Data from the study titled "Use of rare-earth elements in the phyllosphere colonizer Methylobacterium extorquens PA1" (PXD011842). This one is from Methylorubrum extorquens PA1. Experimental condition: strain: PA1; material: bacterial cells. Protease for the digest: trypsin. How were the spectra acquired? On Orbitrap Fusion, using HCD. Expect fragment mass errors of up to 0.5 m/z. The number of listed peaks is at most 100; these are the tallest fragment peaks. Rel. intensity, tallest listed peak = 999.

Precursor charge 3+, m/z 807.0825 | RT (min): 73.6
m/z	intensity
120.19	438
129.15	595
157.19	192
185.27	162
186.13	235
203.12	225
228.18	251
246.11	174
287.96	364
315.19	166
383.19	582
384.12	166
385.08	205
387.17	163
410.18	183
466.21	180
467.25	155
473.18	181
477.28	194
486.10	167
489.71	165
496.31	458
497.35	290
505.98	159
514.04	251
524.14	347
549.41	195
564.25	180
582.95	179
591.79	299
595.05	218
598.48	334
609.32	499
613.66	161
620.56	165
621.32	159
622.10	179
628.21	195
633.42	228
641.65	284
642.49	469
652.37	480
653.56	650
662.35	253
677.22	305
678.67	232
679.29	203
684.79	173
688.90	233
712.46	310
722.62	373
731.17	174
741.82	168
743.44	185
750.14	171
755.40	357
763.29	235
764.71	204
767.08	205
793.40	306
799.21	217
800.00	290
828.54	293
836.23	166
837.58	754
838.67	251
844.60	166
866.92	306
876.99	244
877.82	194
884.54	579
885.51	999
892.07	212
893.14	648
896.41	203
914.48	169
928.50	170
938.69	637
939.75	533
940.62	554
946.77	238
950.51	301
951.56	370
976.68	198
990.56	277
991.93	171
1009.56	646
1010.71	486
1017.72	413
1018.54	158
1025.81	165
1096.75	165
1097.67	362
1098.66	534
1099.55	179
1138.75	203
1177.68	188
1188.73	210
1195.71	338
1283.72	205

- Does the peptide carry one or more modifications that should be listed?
  Yes. Modification list: carbamylation on the N-terminus.

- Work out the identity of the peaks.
  120.19 imm. F, 129.15 a1, 157.19 b1 or y1-H2O, 228.18 y2-H2O, 246.11 y2, 287.96 b2, 383.19 y3, 384.12 y3+i, 387.17 b3, 496.31 y4, 524.14 b4, 549.41 b10^2, 609.32 y5, 613.66 b11^2, 652.37 b5, 662.35 y12^2, 722.62 y6, 741.82 b14^2, 836.23 y16^2 or b7, 837.58 y7, 838.67 y7+i, 884.54 y17^2, 938.69 y8, 950.51 b9, 1009.56 y9, 1010.71 y9+i, 1097.67 b10

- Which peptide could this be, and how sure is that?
  [Carbamyl]-IMVHQPSGGFQGQATDILIHAR
Confidence in the match: 0.85
Not ruled out: none found

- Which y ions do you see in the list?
  y2, y3, y4, y5, y6, y7, y8, y9, y12 and y17.

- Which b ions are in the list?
  b2, b3, b4, b5, b9, b10, b11 and b14.